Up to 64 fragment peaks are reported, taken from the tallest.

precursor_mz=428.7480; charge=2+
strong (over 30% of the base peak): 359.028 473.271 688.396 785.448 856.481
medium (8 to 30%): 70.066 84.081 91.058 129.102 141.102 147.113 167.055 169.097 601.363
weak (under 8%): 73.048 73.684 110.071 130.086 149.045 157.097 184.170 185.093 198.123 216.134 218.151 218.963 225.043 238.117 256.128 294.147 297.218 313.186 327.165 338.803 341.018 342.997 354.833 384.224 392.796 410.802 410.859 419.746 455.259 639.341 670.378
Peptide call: APSKPASAK
Confidence: secure, 99%
PTMs: none | Monoisotopic mass: 855.4814 Da | Precursor error: +0.0 ppm | Bond coverage: 6 of 8 | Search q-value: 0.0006 | Protein match: Nucleolar and coiled-body phosphoprotein 1 (NOLC1, Q14978) | Location: 502-510 | Species: Homo sapiens | Observed mass: 855.481 Da
Ions assigned:
70.066 immonium P
84.081 immonium K-17
129.102 y1-18
130.086 y1-17
141.102 a2
147.113 y1
157.097 int(PS-28)
169.097 b2
185.093 int(PS)
198.123 int(SK-18)
216.134 int(SK)
218.151 y2
238.117 b3-18
256.128 b3
313.186 int(PSK)
327.165 int(PASA)
384.224 b4
419.746 precursor-18^2
455.259 y5-18
473.271 y5
601.363 y6
639.341 b7
670.378 y7-18
688.396 y7
785.448 y8
856.481 precursor

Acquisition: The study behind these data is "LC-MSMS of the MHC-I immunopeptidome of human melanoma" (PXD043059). The sample derives from Homo sapiens. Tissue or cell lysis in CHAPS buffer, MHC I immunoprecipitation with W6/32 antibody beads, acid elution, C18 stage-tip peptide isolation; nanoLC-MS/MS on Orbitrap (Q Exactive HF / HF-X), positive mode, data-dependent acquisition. Recorded for this sample: extract: MHC class I immunoprecipitated peptides. The analysis was done without digesting the sample with a protease.